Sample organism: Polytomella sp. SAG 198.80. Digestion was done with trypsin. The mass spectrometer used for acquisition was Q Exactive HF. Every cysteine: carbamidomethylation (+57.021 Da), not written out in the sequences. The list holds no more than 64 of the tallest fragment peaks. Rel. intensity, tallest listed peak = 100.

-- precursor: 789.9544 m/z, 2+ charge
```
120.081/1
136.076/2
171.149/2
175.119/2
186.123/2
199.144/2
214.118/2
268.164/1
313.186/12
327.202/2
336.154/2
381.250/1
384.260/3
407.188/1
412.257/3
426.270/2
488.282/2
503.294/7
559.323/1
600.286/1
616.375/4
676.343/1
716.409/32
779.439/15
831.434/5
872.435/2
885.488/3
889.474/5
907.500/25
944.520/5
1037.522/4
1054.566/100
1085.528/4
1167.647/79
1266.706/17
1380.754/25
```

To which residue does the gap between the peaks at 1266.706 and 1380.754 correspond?
The gap is 114.048, which matches asparagine (N), residue mass 114.043.

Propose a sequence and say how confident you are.
#1 VVNVLFQYLGTAVR, probability 0.99

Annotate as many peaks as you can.
y1: 175.12
y5: 503.29
y6: 616.38
y7: 779.44
y8: 907.50
y9: 1054.57
y10: 1167.65
y11: 1266.71
y12: 1380.75
b2: 199.14
b3: 313.19
b4: 412.26
a2: 171.15
a4: 384.26
int. VN-CO: 186.12
int. VN: 214.12
int. NVL: 327.20
int. VNVL: 426.27
int. VLFQ: 488.28
Imm-F: 120.08
Imm-Y: 136.08

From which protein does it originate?
Importin N-terminal domain-containing protein (PPAR00522_LOCUS12286, A0A7S0V0E3, Polytomella parva), residues 328 to 341.